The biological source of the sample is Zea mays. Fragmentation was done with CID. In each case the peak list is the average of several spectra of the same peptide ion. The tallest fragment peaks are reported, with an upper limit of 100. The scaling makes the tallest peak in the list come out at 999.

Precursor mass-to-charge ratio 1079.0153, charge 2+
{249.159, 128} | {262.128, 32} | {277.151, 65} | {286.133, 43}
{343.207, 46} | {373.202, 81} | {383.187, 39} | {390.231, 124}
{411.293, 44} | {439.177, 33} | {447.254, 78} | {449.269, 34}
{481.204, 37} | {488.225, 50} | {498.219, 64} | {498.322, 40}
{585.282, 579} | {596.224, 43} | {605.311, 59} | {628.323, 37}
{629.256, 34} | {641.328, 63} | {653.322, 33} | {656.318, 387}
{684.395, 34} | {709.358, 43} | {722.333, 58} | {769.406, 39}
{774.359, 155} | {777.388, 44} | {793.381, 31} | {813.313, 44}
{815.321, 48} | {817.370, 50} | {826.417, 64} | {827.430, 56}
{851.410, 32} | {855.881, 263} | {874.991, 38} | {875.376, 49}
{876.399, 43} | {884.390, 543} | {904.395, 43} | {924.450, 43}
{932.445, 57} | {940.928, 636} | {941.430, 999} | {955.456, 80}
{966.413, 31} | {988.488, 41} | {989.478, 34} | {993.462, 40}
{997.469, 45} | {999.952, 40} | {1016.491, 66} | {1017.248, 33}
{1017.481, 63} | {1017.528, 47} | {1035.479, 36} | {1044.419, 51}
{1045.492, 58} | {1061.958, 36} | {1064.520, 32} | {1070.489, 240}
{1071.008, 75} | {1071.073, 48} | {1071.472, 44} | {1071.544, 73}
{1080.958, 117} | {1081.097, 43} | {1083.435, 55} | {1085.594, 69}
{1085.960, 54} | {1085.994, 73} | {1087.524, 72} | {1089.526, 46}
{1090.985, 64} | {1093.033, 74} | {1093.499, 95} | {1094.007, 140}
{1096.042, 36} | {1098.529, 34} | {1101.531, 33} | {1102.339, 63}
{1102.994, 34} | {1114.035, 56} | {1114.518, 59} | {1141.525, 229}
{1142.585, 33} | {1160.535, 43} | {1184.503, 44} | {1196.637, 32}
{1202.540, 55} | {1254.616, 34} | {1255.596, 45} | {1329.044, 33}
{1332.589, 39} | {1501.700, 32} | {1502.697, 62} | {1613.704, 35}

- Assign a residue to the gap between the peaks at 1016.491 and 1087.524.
  Gap: 71.033 | Match: alanine (A) | Residue mass: 71.037

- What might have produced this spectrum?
  YIIGPDDELADEGLAPDPEK (99%)

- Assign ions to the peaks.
    373.202 y3
  488.225 y4
  585.282 y5
  656.318 y6
  769.406 y7
  826.417 y8
  955.456 y9
  1070.489 y10
  1141.525 y11
  1254.616 y12
  1613.704 y15
  855.881 y16²⁺
  884.390 y17²⁺
  940.928 y18²⁺
  997.469 y19²⁺
  277.151 b2
  390.231 b3
  447.254 b4
  774.359 b7
  1016.491 b9
  1087.524 b10
  1202.540 b11
  1501.700 b14
  875.376 y17-H2O²⁺
  988.488 y19-H2O²⁺
  641.328 b6-H2O
  249.159 a2
  383.187 internal IGPD
  439.177 internal PDPE
  827.430 y8 iso1
  941.430 y18²⁺ iso1
  1017.481 b9 iso1

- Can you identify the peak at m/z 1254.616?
  That's y12 at m/z 1254.616, in other words the last 12 residues (LADEGLAPDPEK), charge 1+.

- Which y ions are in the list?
  y3, y4, y5, y6, y7, y8, y9, y10, y11, y12, y15, y16, y17, y18 and y19.

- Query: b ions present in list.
  b2, b3, b4, b7, b9, b10, b11 and b14.